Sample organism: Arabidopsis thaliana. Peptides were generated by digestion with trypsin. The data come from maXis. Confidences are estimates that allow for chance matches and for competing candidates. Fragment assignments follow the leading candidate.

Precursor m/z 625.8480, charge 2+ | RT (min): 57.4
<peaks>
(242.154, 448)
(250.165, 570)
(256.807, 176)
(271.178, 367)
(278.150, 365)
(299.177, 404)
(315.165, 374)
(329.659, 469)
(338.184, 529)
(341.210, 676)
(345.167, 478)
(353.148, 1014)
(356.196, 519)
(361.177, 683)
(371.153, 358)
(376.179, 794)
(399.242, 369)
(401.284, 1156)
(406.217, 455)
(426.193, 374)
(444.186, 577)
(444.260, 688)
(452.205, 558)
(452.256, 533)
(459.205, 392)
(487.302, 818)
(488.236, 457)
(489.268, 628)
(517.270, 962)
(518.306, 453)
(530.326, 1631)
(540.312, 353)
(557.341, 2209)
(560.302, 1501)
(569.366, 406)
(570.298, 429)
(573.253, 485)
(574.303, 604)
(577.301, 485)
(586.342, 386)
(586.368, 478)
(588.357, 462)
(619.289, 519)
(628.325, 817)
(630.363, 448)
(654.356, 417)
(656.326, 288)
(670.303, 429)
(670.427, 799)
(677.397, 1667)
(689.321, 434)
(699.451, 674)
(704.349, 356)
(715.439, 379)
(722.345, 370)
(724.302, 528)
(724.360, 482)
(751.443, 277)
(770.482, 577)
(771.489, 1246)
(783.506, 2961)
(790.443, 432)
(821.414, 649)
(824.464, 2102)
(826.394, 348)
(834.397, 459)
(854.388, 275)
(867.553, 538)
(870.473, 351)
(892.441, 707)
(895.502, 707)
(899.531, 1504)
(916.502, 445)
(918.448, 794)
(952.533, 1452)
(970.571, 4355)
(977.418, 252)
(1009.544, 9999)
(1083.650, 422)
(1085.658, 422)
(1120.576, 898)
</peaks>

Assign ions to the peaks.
{"b2": 242.154, "a3": 271.178, "b3": 299.177, "b4-H2O": 338.184, "b4": 356.196, "y3": 401.284, "y4": 530.326, "y10-H2O++": 560.302, "b6": 574.303, "y5": 677.397, "b7-NH3": 704.349, "y6": 824.464, "y7": 895.502, "y8": 952.533, "y9": 1009.544, "y10-NH3": 1120.576}

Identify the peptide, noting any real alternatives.
* LQGGAFFEILR: high

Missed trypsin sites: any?
Missed sites: 0.

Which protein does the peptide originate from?
Sucrose synthase (AXX17_At3g36370, A0A178VG17), residues 64 to 74 (other genes whose proteins hold it: 2).

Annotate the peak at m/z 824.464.
The identity of the m/z 824.464 peak is y6: the last 6 residues (FFEILR), charge 1+.

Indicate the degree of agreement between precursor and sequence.
The error is -0.4 ppm, given a calculated m/z of 625.8482.